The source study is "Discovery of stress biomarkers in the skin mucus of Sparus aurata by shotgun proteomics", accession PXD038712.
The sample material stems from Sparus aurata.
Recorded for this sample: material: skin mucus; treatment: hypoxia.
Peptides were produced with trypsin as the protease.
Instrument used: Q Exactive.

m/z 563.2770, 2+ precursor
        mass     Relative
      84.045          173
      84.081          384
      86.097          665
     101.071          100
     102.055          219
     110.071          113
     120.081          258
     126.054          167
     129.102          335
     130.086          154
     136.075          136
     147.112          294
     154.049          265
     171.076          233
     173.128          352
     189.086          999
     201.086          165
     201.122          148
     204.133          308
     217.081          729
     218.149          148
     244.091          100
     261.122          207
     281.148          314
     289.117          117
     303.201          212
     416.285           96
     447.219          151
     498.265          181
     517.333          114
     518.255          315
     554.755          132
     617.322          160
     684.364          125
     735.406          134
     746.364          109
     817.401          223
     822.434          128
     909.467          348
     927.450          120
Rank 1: SESSSMTLVGK (near certain, 99%)
PTMs: none | Calculated monoisotopic mass: 1124.5383 Da | Intensity explained: 56% | Backbone bonds with an ion: 8 of 10 | Protein: Vesicle-fusing ATPase (NSF, A0A671XHF0) | Position in protein: 181-191 | Order not fixed by the main ion series: S1-E2, S5-M6
Peak assignments:
mz,ion
189.086,a(2)+
217.081,b(2)+
86.097,L/I immonium
84.081,K-NH3 immonium
909.467,y(9)+
129.102,y(1)-H2O+
204.133,y(2)+
147.112,y(1)+
102.055,E immonium
303.201,y(3)+
84.045,E-H2O immonium
130.086,y(1)-NH3+
735.406,y(7)+
554.755,precursor-NH3++
822.434,y(8)+
517.333,y(5)+
416.285,y(4)+